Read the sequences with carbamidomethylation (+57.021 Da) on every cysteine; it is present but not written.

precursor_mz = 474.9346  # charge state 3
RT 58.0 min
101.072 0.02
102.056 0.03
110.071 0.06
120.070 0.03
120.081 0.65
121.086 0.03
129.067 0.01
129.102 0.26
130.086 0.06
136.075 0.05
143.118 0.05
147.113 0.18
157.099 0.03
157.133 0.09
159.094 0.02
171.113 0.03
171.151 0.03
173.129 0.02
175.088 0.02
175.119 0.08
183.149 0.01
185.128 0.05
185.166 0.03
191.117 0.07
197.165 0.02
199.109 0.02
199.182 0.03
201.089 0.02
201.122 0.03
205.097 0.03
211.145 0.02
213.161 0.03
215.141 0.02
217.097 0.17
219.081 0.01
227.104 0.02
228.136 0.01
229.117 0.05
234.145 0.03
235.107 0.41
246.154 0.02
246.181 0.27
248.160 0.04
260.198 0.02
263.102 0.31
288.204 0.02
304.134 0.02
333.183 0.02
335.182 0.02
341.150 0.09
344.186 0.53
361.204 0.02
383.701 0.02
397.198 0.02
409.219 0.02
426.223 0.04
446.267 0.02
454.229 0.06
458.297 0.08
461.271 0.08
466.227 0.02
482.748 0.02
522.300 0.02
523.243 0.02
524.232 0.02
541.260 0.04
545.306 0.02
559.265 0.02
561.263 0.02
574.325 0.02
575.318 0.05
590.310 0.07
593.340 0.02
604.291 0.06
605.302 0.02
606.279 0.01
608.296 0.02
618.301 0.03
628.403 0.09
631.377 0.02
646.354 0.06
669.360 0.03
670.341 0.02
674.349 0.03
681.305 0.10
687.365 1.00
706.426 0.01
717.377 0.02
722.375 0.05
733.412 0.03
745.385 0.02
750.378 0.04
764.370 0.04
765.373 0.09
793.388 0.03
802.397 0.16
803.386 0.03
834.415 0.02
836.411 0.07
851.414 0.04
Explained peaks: 110.071 imm H; 129.102 y1-18; 130.086 y1-17; 147.113 y1; 248.160 y2; 304.134 b6-17(2+); 458.297 y4; 482.748 b10(2+); 606.279 b6-18; 628.403 y6; 681.305 b7; 851.414 b9
Peptide matches:
1. HRGDGTGLGLPLTK selected as M+1 90%
Chemical formula: C61H104N20O19 | Monoisotopic mass: 1420.7787 Da | Neutral mass: 1421.782 Da (M+1 peak)
Probable co-eluting peptide: FDPENLSK (2+), giving 234.145 y2; 263.102 b2; 461.271 y4; 590.310 y5; 687.365 y6; 802.397 y7

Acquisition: Protein cleavage by trypsin. Peptides were fragmented with HCD and the spectra were recorded on Orbitrap Exploris 480.